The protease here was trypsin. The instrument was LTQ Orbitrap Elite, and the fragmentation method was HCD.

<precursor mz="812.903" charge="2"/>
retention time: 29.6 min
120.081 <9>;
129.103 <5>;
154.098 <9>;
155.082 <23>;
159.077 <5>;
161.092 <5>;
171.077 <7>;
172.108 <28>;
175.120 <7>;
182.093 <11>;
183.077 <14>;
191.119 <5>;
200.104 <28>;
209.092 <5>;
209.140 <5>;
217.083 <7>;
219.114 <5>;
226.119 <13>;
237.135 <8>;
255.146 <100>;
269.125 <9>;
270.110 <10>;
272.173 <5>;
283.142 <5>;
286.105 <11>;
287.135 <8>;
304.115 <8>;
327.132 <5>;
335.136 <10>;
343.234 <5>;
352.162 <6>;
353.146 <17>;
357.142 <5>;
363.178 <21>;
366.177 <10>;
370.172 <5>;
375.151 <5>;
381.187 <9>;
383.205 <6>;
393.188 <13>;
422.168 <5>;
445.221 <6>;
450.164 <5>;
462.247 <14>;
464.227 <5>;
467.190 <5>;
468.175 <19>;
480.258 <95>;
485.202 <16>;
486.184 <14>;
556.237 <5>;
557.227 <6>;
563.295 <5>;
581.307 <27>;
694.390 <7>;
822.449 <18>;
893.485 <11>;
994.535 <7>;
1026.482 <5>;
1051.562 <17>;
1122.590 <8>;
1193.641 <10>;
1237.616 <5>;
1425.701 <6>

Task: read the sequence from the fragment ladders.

The precursor is at m/z 812.903, its charge is 2+, and its neutral mass is 1623.791 Da.

y ladder as read from the C-terminus, with water plus a proton (19.018) as the base:
y2 255.146: +236.128 = a gap that may be H + V (this step gives no order)
y3 383.205: +128.059 = Q
y4 480.258: +97.053 = P
y5 581.307: +101.049 = T
y6 694.390: +113.083 = L/I
y 822.449: +128.059 = a gap that may be Q, or A + G (this step gives no order)
y 893.485: +71.036 = A
y 994.535: +101.050 = T
y 1051.562: +57.027 = G
y 1122.590: +71.028 = A
y 1237.616: +115.026 = D
y 1425.701: +188.085 = a gap that may be S + T (this step gives no order)
From the end of the y ladder to the whole peptide (MH+): 199.10 = a gap that may be A + Q (this step gives no order)

The b-ion series, read from the N-terminus, with a start of 1.007 (one proton):
b2 200.104: +199.097 = a gap that may be A + Q (this step gives no order)
b3 287.135: +87.031 = S

From b 287.135, y 1237.616 and the neutral mass: 101.06 = T

That gives [gap 199.097]STDAGTA[gap 128.059]LTPQ[gap 236.128]; these steps do not settle the rest. L = Leu or Ile.

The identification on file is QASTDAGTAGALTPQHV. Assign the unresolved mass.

199.097: QA, 199.096 by calculation
128.059: GA, 128.059 by calculation
236.128: HV, 236.127 by calculation
The peptide's calculated mass is 1623.785 Da.

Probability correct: 0.99
Identified fragments: y2 +HV at 255.146; y3 +Q at 383.205; y4 +P at 480.258; y5 +T at 581.307; y6 +L at 694.390; y8 +GA at 822.449; y9 +A at 893.485; y10 +T at 994.535; y11 +G at 1051.562; y12 +A at 1122.590; y13 +D at 1237.616; y15 +ST at 1425.701; b2 +QA at 200.104; b3 +S at 287.135; y2-H2O at 237.135; y3-NH3 at 366.177; y4-H2O at 462.247; y5-H2O at 563.295; b2-H2O at 182.093; b2-NH3 at 183.077; b3-H2O at 269.125; b3-NH3 at 270.110; b4-H2O at 370.172; b5-H2O at 485.202; b5-NH3 at 486.184; b6-H2O at 556.237; b6-NH3 at 557.227; b12-H2O at 1026.482; a2 at 172.108; internal AS at 159.077; internal TD at 217.083; internal PQ at 226.119; internal STD-H2O at 286.105; internal STD at 304.115; internal PQH at 363.178; internal ASTD at 375.151; internal TPQH at 464.227